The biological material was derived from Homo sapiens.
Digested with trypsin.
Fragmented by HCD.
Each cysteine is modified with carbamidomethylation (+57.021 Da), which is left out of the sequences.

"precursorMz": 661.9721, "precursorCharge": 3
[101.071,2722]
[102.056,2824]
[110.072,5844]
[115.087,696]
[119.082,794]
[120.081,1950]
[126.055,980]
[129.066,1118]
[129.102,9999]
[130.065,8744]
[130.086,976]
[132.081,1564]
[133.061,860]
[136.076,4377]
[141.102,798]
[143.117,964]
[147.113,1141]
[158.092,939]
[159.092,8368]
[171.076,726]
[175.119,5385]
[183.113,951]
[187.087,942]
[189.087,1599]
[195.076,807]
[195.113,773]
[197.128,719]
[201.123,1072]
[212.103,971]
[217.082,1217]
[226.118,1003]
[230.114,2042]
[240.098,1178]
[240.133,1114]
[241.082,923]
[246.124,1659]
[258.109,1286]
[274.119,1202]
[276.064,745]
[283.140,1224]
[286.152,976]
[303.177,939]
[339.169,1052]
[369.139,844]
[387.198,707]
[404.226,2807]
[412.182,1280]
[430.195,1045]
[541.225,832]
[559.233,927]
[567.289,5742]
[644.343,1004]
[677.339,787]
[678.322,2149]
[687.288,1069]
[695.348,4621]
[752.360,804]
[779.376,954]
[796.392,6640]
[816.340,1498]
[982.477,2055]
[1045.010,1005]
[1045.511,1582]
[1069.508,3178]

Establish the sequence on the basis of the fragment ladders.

With a charge of 3+, the precursor at m/z 661.9721 amounts to 1982.894 Da as a neutral molecule.

y series from the C-terminal end, starting value H2O + H+ (19.018):
y1 175.119: +156.101 = R
y2 303.177: +128.058 = Q
y3 404.226: +101.049 = T
y4 567.289: +163.063 = Y
y5 695.348: +128.059 = Q
y6 796.392: +101.044 = T
y7 982.477: +186.085 = W
y8 1069.508: +87.031 = S
Interval from the last y ion to the full peptide (MH+): 914.39 = a gap, left open

b ions in order from the N-terminus, measured from a proton (1.007):
b? 430.195: +429.188 = a gap, left open
b? 559.233: +129.038 = E
b? 687.288: +128.055 = Q
b? 816.340: +129.052 = E

Joining the ladders at b 816.340 and y 1069.508: 99.06 = V

That gives [429.188 Da]EQEVSWTQYTQR; these steps do not settle the rest.

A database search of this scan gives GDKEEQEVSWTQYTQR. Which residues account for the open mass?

429.188 = GDKE (calculated 429.186)
Total: 1982.897 Da calculated, 1982.894 Da from the precursor.

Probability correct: 0.99
Ion assignments: 101.071 Imm-Q | 102.056 Imm-E | 136.076 Imm-Y | 158.092 y1-NH3 | 159.092 Imm-W | 175.119 y1 | 212.103 int TQ-H2O | 230.114 int TQ | 240.098 int EQ-H2O | 246.124 int SW-CO | 258.109 int EQ | 274.119 int SW | 283.140 b3-H2O | 286.152 y2-NH3 | 303.177 y2 | 339.169 y5-H2O++ | 387.198 y3-NH3 | 404.226 y3 | 412.182 b4-H2O | 430.195 b4 | 541.225 b5-H2O | 559.233 b5 | 567.289 y4 | 677.339 y5-H2O | 678.322 y5-NH3 | 687.288 b6 | 695.348 y5 | 779.376 y6-NH3 | 796.392 y6 | 816.340 b7 | 982.477 y7 | 1069.508 y8